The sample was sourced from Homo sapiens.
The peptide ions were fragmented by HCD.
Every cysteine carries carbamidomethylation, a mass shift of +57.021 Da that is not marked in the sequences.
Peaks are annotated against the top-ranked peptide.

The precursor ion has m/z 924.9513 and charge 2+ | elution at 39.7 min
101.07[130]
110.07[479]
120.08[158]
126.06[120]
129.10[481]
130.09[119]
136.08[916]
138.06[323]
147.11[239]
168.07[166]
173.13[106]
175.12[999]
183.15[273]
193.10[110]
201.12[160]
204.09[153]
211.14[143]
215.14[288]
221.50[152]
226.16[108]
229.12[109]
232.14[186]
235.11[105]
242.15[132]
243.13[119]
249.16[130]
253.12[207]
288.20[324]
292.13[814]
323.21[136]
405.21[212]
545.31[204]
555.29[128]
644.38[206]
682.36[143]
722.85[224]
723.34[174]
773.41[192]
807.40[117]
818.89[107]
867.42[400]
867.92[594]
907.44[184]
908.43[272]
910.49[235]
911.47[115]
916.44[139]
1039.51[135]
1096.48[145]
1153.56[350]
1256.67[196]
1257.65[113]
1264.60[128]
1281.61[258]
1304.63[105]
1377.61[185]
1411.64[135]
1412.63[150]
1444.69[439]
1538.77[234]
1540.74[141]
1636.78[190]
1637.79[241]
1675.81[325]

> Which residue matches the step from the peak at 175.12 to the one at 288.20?
Spacing 113.08 -> leucine or isoleucine (L/I), residue mass 113.08.

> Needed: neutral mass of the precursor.
From (m/z − 1.00728) × 2 we get 1847.888 Da.

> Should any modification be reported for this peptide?
Negative.

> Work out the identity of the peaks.
y1+ +R (175.12), y2+ +I (288.20), y5+ +GEA (545.31), y6+ +V (644.38), y7+ +E (773.41), y8+ +H (910.49), y9+ +E (1039.51), y10+ +N (1153.56), y11+ +Q (1281.61), y12+ +Y (1444.69), y12++ (722.85), b3+ +GAY (292.13), b4+ +I (405.21), y11-NH3+ (1264.60), y13-NH3+ (1540.74), a2+ (101.07), prec-NH3++ (916.44), int. EV-CO (201.12), int. EV (229.12), int. AY (235.11), immonium H (110.07), immonium Y (136.08)

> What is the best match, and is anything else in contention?
GAYIYQNEHEVGEAIR
Est. probability: 0.99

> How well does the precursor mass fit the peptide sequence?
The theoretical m/z is 924.9474, which gives an error of +4.2 ppm.

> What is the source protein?
Aldo-keto reductase family 1 member D1 (AKR1D1, P51857), residues 54 to 69.